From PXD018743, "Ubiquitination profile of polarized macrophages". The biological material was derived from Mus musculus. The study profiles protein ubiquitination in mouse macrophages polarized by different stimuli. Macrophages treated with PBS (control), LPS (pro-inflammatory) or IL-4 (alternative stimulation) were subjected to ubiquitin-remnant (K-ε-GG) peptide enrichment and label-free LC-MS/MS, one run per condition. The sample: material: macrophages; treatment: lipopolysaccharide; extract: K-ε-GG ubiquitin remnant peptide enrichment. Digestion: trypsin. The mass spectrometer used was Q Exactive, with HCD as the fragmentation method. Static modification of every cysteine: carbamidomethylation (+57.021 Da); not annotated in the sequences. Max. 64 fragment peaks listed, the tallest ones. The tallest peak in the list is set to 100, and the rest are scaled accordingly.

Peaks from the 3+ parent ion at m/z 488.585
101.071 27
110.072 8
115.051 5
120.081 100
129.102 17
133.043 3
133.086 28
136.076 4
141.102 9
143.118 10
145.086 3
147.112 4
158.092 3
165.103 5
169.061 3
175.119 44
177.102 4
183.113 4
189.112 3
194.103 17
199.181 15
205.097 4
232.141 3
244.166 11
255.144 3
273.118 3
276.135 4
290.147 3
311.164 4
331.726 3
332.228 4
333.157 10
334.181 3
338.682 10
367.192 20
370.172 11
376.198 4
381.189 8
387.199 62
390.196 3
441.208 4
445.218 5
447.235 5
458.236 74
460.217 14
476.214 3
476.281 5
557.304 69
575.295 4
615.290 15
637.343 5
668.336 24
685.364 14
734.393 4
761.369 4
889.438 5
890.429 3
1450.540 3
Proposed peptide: QGFK[+114.0429]GFQVAPDR
Reliability: confident, 99%
Alternatives: none
Mods: a diglycine remnant of ubiquitin on K4 | Molecular formula: C65H98N20O19 | Intensity explained: 67% | Backbone bonds with an ion: 8 of 11 | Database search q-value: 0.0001 | Taxon: Mus musculus | Order not fixed by the main ion series: Q1-F3, G5-F6
Fragment matches: 101.071 is a1; 120.081 is immonium F; 158.092 is a2; 169.061 is b2-NH3; 175.119 is y1; 177.102 is GF-CO internal; 194.103 is y3++; 205.097 is GF internal; 273.118 is y2-NH3; 276.135 is FQ internal; 290.147 is y2; 333.157 is b3; 334.181 is y6-H2O++; 370.172 is y3-NH3; 381.189 is b6-H2O++; 387.199 is y3; 390.196 is b6++; 441.208 is y4-NH3; 445.218 is b7-H2O++; 447.235 is GFK[+114.0429] internal; 458.236 is y4; 557.304 is y5; 575.295 is b4; 615.290 is b5-NH3; 685.364 is y6; 761.369 is b6-H2O